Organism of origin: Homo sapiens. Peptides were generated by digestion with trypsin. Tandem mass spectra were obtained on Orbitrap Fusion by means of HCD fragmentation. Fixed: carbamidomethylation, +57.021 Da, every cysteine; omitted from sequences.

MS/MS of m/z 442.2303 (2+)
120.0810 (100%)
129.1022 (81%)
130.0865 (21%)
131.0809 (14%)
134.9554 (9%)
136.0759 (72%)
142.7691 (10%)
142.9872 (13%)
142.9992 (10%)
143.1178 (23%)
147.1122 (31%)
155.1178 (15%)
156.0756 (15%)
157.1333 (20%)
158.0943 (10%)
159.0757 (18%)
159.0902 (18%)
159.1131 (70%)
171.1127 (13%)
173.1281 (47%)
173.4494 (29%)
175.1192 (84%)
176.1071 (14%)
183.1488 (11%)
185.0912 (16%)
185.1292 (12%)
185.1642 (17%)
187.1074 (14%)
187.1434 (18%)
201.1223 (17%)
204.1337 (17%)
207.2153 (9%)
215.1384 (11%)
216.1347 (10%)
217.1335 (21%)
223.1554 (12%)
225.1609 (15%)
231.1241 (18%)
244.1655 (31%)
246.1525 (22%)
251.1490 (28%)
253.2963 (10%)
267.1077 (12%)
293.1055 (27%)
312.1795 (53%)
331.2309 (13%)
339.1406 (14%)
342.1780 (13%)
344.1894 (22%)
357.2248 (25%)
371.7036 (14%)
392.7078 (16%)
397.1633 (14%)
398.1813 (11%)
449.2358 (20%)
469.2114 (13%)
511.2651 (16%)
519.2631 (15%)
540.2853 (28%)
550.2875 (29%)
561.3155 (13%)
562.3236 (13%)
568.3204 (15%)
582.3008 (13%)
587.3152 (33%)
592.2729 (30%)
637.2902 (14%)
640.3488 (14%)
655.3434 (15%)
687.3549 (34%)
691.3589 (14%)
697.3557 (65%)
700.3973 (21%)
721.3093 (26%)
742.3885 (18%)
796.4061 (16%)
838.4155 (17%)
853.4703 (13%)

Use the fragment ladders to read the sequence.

The precursor sits at m/z 442.2303 with charge 2+, so the neutral mass is 882.446 Da.

From a start of water plus a proton (19.018), the y ions read from the C-terminal end:
y1 175.1192: +156.1014 = R
y2 312.1795: +137.0603 = H
y3 449.2358: +137.0563 = H
y4 550.2875: +101.0517 = T
y5 697.3557: +147.0682 = F
y6 796.4061: +99.0504 = V
MH+ exceeds the last y ion by 87.05, corresponding to S

The matched sequence, SVFTHHR, has a theoretical mass of 882.446 Da.

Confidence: 0.99
Annotated peaks:
m/z 175.12: y1
m/z 312.18: y2
m/z 449.24: y3
m/z 550.29: y4
m/z 697.36: y5
m/z 796.41: y6
m/z 187.11: b2
m/z 158.09: y1-NH3
m/z 159.11: a2
m/z 120.08: F immonium